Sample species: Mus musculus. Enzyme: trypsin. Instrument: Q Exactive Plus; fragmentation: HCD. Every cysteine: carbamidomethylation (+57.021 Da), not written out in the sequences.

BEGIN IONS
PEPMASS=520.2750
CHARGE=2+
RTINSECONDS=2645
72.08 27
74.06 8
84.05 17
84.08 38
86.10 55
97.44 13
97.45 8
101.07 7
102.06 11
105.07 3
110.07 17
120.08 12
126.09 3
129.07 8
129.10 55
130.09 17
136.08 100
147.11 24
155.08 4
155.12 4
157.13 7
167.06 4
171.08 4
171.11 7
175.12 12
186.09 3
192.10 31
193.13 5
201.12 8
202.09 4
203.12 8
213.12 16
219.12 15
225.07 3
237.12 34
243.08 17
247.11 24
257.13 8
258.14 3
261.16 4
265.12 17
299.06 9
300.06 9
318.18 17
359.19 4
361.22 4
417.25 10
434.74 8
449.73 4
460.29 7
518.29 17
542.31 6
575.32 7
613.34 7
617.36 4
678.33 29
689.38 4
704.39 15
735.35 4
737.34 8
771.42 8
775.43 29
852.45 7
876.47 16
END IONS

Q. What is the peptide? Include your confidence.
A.
- YTASVTVGNK (confident)

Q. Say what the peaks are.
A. [(147.11, "y1"), (261.16, "y2"), (318.18, "y3"), (417.25, "y4"), (518.29, "y5"), (617.36, "y6"), (704.39, "y7"), (775.43, "y8"), (876.47, "y9"), (265.12, "b2"), (129.10, "y1-H2O"), (130.09, "y1-NH3"), (247.11, "b2-H2O"), (237.12, "a2"), (258.14, "ASV internal"), (359.19, "TASV internal"), (72.08, "immonium V"), (74.06, "immonium T"), (84.08, "immonium K-NH3"), (136.08, "immonium Y")]

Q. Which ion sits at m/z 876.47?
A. Peak at m/z 876.47, assigned y9: the last 9 residues (TASVTVGNK), charge 1+.

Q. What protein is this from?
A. Rho-related GTP-binding protein RhoF (Rhof, Q8BYP3), residues 56 to 65.

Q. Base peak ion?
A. The signal at m/z 136.08 corresponds to immonium Y, namely the immonium ion of tyrosine.

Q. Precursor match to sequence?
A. Compared with the calculated m/z (520.2746), the error amounts to +0.8 ppm.